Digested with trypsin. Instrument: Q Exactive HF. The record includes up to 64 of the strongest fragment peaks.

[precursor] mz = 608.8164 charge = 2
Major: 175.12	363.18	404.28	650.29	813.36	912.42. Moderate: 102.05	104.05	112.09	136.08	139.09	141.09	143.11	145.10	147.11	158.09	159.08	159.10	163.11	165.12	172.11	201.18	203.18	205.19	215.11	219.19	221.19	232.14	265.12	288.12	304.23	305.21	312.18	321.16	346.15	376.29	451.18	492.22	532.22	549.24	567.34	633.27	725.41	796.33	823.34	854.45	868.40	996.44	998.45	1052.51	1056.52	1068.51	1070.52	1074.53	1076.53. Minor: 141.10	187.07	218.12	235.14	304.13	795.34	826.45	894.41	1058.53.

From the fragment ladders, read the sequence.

Precursor: m/z 608.8164; charge: 2+; neutral mass: 1215.618 Da.

y ions, from the C-terminus, starting at water plus a proton (19.018):
y1 175.12: +156.10 = R
y2 232.14: +57.02 = G
y3 363.18: +131.04 = M
y4 492.22: +129.04 = E
y5 549.24: +57.02 = G
y6 650.29: +101.05 = T
y7 813.36: +163.07 = Y
From the final y ion to the full peptide (MH+): 403.27 = V with the terminal +304.21

With a proton (1.007) as the starting point, the b ladder from the N-terminus reads:
b1 404.28: +403.27 = V with the terminal +304.21
b2 567.34: +163.06 = Y
b4 725.41: +158.07 = possibly A + S, or G + T
b5 854.45: +129.04 = E
Interval from the last b ion to the full peptide (MH+ less H2O): 344.16 = a gap (residues unknown)

Matched peptide: [iTRAQ8plex]-VYTGEMGR. Calculated mass: 1215.622 Da.

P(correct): 99%
Marked peaks:
y1	175.12
y2	232.14
y3	363.18
y4	492.22
y5	549.24
y6	650.29
y7	813.36
b1	404.28
b2	567.34
b4	725.41
b5	854.45
y1-NH3	158.09
y2-NH3	215.11
y3-NH3	346.15
y5-NH3	532.22
y6-NH3	633.27
y7-H2O	795.34
y7-NH3	796.33
a1	376.29
internal-TG	159.08
internal-GE	187.07
internal-YT	265.12
internal-TGE	288.12
internal-YTGE	451.18
immonium E	102.05
immonium M	104.05
immonium R-NH3	112.09
immonium Y	136.08